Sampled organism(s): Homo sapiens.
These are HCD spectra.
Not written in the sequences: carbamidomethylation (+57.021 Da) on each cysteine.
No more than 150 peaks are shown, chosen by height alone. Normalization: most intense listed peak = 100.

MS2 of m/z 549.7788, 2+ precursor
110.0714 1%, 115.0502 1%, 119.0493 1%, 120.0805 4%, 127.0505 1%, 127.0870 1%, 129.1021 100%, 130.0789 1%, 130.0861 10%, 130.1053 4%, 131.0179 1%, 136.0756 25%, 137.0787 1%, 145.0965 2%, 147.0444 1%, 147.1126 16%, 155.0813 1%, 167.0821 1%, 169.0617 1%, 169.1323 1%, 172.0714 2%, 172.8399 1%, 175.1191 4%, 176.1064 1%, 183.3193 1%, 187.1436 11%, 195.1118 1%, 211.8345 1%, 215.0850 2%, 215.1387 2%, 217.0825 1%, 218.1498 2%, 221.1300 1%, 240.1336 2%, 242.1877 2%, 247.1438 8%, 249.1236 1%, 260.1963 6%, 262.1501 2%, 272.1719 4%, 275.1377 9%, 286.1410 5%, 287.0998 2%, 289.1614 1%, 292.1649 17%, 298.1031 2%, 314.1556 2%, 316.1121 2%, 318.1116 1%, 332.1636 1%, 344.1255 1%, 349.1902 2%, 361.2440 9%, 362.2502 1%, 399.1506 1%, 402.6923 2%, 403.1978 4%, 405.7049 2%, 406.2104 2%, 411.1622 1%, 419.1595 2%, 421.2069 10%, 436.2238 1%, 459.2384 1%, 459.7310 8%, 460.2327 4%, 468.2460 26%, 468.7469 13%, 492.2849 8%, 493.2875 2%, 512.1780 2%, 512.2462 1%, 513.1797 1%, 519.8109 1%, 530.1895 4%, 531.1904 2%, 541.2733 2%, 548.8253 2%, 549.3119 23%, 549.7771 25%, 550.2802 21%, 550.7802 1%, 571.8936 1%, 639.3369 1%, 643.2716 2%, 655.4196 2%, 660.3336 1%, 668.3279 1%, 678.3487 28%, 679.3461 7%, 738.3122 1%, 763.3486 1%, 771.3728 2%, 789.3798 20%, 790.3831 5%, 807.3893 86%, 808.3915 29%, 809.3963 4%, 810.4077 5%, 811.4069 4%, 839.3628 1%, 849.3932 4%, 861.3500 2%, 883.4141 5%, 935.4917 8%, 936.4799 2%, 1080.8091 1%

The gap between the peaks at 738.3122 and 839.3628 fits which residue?
The interval measures 101.0506 and matches threonine (T), residue mass 101.0477.

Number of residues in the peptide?
It has 9 residues.

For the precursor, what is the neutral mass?
The m/z less the proton mass (1.00728), all multiplied by 2, is 1097.543 Da.

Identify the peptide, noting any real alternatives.
YKEGEMTLK
Confidence: 0.99

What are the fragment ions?
129.1021 = y1-H2O | 130.0861 = y1-NH3 | 130.1053 = y1-H2O isotope | 136.0756 = imm Y | 137.0787 = imm Y isotope | 147.1126 = y1 | 187.1436 = int. TL-CO | 215.1387 = int. TL | 242.1877 = y2-H2O | 260.1963 = y2 | 275.1377 = b2-NH3 | 292.1649 = b2 | 298.1031 = int. EGE-H2O | 316.1121 = int. EGE | 318.1116 = int. GEM | 361.2440 = y3 | 362.2502 = y3 isotope | 403.1978 = b3-H2O | 419.1595 = int. GEMT | 421.2069 = b3 | 459.2384 = y8-H2O^2+ | 459.7310 = y8-NH3^2+ | 460.2327 = y8-NH3^2+ isotope | 468.2460 = y8^2+ | 468.7469 = y8^2+ isotope | 492.2849 = y4 | 493.2875 = y4 isotope | 549.7771 = prec^2+ | 550.2802 = prec^2+ isotope | 550.7802 = prec^2+ 2nd isotope | 660.3336 = y6-H2O | 678.3487 = y6 | 679.3461 = y6 isotope | 738.3122 = b6 | 789.3798 = y7-H2O | 790.3831 = y7-H2O isotope | 807.3893 = y7 | 808.3915 = y7 isotope | 809.3963 = y7 2nd isotope | 839.3628 = b7 | 935.4917 = y8

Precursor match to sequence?
From the calculated m/z, 549.7786, an error of +0.3 ppm follows.

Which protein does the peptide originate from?
Proteasome subunit alpha type-4 (PSMA4, P25789), residues 179 to 187.

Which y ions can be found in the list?
y1, y2, y3, y4, y6, y7 and y8.

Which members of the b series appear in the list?
b2, b3, b6 and b7.